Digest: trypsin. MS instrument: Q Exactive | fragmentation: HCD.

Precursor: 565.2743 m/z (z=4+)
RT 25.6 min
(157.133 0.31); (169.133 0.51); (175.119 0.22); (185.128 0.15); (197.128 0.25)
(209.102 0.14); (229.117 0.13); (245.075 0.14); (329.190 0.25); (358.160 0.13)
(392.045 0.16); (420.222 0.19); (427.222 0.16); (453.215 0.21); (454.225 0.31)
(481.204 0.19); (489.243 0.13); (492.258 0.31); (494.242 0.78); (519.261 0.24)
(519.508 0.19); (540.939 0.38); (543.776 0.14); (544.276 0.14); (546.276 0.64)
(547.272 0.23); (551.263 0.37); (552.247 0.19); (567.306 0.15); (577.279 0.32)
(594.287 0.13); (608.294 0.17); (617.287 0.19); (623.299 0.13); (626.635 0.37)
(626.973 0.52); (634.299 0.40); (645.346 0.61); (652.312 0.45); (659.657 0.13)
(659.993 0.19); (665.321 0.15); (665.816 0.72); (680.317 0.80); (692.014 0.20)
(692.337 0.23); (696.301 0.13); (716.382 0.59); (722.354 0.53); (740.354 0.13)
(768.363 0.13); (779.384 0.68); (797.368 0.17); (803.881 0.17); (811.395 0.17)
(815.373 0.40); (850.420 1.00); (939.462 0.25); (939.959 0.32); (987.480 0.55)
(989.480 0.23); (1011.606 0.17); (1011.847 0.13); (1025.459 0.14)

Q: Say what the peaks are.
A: 175.12 y1, 329.19 y3, 492.26 y4, 623.30 y5, 680.32 y6, 779.38 y7, 850.42 y8, 987.48 y9, 494.24 y9²⁺, 543.78 y10²⁺, 608.29 y11²⁺, 665.82 y12²⁺, 722.35 y13²⁺, 803.88 y14²⁺, 420.22 b4, 551.26 b5, 652.31 b6, 815.37 b7, 740.35 b13²⁺, 634.30 b6-H2O, 797.37 b7-H2O, 1025.46 b9-H2O, 209.10 int HA, 229.12 int LD, 245.08 int DE, 358.16 int LDE, 481.20 int DEVH, 544.28 y10²⁺ M+1

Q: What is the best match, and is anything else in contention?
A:
1. KYGAMTYLDEVHAVGMYGPR, probability 99%